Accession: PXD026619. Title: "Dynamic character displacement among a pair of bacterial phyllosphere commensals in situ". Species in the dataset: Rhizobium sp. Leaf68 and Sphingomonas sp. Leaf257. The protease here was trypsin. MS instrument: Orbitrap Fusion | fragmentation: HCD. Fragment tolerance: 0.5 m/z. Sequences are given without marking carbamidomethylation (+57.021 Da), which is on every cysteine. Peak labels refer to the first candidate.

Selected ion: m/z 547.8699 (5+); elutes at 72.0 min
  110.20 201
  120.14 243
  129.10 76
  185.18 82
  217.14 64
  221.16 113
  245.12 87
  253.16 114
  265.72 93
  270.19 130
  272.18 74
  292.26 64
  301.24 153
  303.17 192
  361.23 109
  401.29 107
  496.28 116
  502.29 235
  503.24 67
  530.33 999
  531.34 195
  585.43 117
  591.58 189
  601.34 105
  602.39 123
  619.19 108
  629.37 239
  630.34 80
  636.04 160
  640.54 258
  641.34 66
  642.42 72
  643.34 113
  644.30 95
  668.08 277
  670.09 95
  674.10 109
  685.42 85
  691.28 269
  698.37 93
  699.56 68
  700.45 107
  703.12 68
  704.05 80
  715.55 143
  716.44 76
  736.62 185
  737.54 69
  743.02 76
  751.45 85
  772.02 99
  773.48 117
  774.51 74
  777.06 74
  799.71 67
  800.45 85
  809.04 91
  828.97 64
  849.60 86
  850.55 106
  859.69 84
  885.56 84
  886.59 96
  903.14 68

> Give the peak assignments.
303.17 (y2 +HF) | 700.45 (y7) | 668.08 (y12^2) | 736.62 (y13^2 +H) | 772.02 (y14^2 +A) | 828.97 (y15^2 +N) | 886.59 (y16^2 +D) | 270.19 (b2 +LR) | 401.29 (b3 +M) | 530.33 (b4 +E) | 265.72 (b4^2) | 253.16 (b2-NH3) | 698.37 (b6-H2O) | 800.45 (b7-NH3) | 502.29 (a4) | 601.34 (a5) | 629.37 (y6 or b5) | 110.20 (imm. H) | 120.14 (imm. F) | 531.34 (b4 M+1)

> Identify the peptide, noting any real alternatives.
LRMEVSTFDNAHSFRPM(ox)AGVVAHF
Match probability: 0.99
Alternatives: none in contention